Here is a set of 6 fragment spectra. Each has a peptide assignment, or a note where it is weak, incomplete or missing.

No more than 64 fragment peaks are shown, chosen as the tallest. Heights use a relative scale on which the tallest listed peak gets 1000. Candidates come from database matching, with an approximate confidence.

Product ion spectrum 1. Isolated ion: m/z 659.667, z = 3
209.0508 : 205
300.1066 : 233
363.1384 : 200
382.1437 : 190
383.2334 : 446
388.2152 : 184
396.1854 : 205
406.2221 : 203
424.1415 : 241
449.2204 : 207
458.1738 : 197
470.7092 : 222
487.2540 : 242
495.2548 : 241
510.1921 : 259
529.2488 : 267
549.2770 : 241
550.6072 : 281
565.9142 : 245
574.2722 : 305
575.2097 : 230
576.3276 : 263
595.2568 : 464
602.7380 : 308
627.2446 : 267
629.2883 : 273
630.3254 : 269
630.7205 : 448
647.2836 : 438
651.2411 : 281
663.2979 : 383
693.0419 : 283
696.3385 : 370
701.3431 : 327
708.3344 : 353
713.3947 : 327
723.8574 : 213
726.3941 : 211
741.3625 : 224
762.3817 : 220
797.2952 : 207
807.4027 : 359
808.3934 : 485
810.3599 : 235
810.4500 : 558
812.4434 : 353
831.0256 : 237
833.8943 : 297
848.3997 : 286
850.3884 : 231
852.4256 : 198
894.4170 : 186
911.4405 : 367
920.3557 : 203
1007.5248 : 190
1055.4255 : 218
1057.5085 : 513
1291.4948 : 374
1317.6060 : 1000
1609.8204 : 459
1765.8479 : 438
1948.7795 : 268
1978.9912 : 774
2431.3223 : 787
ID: LVDHENVISC(+57.02)PHLGASTK
Match confidence: fairly high
Next best: nothing close
Elemental formula: C84H137N25O28S; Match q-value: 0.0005; Protein match: D-3-phosphoglycerate dehydrogenase (Phgdh, Q61753); Measured neutral mass: 1975.979 Da
What each peak is:
406.22: y4
576.33: y6
713.39: y7
810.45: y8
1057.51: y10
529.25: y10²⁺
550.61: y15³⁺
708.33: b6
807.40: b7
1007.52: b9
701.34: b12²⁺
388.22: y4-H2O
495.25: b9-H2O²⁺

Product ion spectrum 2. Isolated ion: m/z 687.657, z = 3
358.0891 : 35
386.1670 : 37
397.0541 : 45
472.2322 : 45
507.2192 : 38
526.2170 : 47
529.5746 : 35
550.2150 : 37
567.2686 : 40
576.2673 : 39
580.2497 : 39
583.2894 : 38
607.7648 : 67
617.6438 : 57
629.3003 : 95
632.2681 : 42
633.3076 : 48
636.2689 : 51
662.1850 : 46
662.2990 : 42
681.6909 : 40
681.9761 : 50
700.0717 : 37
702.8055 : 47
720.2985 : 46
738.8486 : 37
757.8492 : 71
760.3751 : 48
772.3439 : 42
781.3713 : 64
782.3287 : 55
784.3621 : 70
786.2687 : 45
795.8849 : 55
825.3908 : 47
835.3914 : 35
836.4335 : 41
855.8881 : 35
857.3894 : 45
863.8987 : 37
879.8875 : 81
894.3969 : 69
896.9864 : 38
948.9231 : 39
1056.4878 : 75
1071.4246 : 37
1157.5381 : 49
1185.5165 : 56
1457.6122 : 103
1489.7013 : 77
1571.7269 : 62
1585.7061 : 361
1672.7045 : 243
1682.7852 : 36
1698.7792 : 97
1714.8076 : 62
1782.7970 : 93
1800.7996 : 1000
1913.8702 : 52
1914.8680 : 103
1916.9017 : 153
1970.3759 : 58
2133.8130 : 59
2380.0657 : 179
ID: FLSQPFQVAEVFTGHMGK with a calcium ion in place of two protons (+37.947 Da); the site is not settled
Match confidence: very low
Next best: nothing close
Measured neutral mass: 2059.949 Da
What each peak is:
472.23: y4
1585.71: y14
857.39: y15²⁺
1800.80: y16
1913.87: y17
1185.52: b10
863.90: b15²⁺
1914.87: b17
662.30: y12-H2O²⁺
784.36: y14-H2O²⁺
1782.80: y16-H2O
1571.73: b14-H2O
948.92: b17-H2O²⁺
681.98: prec-NH3³⁺

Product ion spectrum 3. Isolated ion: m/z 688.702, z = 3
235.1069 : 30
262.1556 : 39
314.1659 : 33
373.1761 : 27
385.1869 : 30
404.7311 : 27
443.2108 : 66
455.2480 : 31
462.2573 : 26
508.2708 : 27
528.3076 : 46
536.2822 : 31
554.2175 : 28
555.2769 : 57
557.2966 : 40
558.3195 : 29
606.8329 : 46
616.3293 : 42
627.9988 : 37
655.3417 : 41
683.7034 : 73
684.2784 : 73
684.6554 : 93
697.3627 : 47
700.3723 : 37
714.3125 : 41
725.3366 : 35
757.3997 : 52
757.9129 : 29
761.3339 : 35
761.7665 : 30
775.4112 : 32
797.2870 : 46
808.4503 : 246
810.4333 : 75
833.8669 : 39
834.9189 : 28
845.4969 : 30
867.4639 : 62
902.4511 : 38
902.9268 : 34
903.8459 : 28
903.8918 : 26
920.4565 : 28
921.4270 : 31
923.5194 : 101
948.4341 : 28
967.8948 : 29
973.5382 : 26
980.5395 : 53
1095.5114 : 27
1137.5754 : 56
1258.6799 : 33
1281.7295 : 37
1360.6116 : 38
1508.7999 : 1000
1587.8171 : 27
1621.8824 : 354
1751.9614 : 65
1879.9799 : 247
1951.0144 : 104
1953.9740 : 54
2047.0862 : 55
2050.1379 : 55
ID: not identified
Measured neutral mass: 2063.084 Da

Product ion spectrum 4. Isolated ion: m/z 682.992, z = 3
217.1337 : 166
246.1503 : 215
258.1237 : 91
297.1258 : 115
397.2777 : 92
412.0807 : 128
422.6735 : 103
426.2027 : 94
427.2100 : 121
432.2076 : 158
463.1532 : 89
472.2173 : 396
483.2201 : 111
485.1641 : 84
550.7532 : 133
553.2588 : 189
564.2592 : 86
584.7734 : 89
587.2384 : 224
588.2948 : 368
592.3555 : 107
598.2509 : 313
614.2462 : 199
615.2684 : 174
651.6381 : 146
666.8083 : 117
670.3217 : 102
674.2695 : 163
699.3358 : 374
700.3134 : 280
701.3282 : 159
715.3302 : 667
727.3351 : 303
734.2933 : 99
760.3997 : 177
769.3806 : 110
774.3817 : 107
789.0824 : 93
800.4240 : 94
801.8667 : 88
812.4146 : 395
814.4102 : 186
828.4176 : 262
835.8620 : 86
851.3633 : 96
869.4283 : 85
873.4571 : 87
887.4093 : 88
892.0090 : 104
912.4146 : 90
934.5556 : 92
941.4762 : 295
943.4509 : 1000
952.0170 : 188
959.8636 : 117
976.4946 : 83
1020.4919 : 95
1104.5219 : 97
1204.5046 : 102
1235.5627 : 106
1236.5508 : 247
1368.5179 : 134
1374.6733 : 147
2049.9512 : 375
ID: RAEDGSVIDYELID(-18.01)QDAR
Match confidence: very low
Next best: RAEDGSVIDYELIDQD(-18.01)AR - very low
Same sequence; the site is what is uncertain.
Measured neutral mass: 2045.954 Da
What each peak is, taking the likeliest candidate:
699.34: y6
812.41: y7
941.48: y8
1104.52: y9
472.22: b4
715.33: b7
828.42: b8
943.45: b9
1235.56: b11
598.25: b6-H2O
800.42: a8

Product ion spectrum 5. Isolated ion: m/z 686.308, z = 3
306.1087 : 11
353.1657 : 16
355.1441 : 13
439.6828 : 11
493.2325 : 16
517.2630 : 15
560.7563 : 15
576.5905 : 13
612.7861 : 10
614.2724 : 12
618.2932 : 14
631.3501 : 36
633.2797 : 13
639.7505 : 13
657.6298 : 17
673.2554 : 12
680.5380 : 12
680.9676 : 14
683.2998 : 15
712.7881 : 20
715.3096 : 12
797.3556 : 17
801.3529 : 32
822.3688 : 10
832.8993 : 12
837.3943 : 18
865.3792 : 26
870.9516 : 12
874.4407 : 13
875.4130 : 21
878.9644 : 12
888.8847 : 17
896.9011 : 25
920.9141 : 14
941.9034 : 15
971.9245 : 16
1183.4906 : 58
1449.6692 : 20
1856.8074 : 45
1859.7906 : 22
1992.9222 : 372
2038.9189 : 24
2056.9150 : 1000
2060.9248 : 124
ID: no peptide assigned
Measured neutral mass: 2055.902 Da

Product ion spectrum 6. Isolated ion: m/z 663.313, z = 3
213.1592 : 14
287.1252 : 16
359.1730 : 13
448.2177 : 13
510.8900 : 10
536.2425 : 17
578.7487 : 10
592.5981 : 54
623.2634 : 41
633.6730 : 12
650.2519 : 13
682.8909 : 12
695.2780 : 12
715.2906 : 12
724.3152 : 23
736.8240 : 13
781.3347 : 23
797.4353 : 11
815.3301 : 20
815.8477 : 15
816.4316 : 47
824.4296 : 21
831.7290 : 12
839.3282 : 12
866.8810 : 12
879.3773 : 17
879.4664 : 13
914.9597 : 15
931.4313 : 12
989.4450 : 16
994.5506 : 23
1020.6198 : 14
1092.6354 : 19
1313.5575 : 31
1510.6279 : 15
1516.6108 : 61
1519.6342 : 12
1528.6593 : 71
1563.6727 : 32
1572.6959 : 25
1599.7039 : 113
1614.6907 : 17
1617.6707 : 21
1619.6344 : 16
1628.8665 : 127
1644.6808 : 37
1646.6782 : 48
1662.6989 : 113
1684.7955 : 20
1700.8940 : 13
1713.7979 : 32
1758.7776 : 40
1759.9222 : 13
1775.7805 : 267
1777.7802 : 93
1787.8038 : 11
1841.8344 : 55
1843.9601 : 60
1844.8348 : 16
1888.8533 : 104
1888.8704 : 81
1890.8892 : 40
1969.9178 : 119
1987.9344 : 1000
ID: not identified
Measured neutral mass: 1986.917 Da

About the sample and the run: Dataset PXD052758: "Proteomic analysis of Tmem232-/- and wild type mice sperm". organism=Mus musculus. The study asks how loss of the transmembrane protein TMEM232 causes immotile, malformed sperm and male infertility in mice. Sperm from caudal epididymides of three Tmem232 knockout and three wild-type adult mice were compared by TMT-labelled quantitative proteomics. Proteins were proteolysed with trypsin. Measured on timsTOF Pro. Multiply charged fragments may be listed at their singly charged m/z, since the data were charge-deconvoluted.